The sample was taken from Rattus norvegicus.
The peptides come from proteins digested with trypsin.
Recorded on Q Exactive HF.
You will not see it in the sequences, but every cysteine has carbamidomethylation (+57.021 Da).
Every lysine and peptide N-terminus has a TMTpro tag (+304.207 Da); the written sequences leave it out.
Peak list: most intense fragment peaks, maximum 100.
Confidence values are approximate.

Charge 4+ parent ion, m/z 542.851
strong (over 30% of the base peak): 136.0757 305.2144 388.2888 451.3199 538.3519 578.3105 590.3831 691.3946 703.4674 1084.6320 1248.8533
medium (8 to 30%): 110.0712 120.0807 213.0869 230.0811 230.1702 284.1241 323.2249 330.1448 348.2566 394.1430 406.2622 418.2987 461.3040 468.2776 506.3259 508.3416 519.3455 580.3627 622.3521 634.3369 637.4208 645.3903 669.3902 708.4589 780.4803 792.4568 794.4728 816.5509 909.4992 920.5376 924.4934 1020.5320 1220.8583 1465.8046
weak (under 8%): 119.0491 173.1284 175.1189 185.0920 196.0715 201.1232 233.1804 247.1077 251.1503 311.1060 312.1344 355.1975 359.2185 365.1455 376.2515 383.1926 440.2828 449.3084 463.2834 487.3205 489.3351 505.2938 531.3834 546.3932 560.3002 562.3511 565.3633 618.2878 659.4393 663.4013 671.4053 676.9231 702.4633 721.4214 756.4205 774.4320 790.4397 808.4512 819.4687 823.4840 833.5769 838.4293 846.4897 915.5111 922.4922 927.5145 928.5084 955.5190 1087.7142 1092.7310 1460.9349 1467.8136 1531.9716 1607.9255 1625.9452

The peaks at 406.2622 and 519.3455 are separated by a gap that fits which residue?
Gap: 113.0833 | Match: leucine or isoleucine (L/I) | Residue mass: 113.0841

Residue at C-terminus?
Lysine, K.

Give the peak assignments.
y1 +K = 451.3199 | y2 +S = 538.3519 | y3 +V = 637.4208 | y4 +A = 708.4589 | y5 +D = 823.4840 | y6 +P = 920.5376 | y7 2+ +K = 676.9231 | b1 +T = 406.2622 | b2 +L = 519.3455 | b3 +A = 590.3831 | b4 +L = 703.4674 | b5 +I = 816.5509 | b6 +K = 1248.8533 | b8 +PD = 1460.9349 | b9 +A = 1531.9716 | a6 = 1220.8583 | internal PDA = 284.1241 | internal PDAV = 383.1926 | internal KPD = 645.3903 | whole tag = 305.2144

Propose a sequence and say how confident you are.
TLALIKPDAVSK, probability 99%

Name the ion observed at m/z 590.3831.
The peak at m/z 590.3831 belongs to b3, i.e. the first 3 residues (TLA), charge 1+.

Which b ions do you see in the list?
b1, b2, b3, b4, b5, b6, b8 and b9.

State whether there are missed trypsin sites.
Missed cleavages: none.

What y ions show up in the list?
y1, y2, y3, y4, y5, y6 and y7.